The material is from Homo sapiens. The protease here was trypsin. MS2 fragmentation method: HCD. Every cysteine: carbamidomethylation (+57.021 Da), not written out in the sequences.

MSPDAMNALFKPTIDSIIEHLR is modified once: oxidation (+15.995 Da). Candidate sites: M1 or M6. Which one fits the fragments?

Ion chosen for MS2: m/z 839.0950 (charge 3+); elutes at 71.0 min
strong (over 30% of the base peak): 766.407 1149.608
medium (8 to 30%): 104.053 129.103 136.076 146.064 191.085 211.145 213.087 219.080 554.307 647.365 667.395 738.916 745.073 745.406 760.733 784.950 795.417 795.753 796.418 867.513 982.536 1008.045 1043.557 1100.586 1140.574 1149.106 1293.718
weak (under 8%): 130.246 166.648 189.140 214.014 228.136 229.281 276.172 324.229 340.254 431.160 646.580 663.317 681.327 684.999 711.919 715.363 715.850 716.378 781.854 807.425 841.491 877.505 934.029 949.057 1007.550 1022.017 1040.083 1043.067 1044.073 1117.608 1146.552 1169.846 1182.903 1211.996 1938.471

M6 accounts for b2 at 219.080, y19 2+ at 1100.586 and y20 2+ at 1149.106, which M1 cannot do. The peptide is MSPDAM[Oxidation]NALFKPTIDSIIEHLR; the site is M6.

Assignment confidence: near certain
Interpreted peaks:
104.053 imm(M)
191.085 a2
219.080 b2
431.160 b4
554.307 y4
647.365 y11 2+
667.395 y5
766.407 y20 3+
784.950 y13 2+
795.417 y21 3+
795.753 y21 3+ isotope
841.491 y14 2+
867.513 y7
934.029 y16 2+
982.536 y8
1007.550 y17 2+
1008.045 y17 2+ isotope
1043.067 y18 2+
1100.586 y19 2+
1149.106 y20 2+
1293.718 y11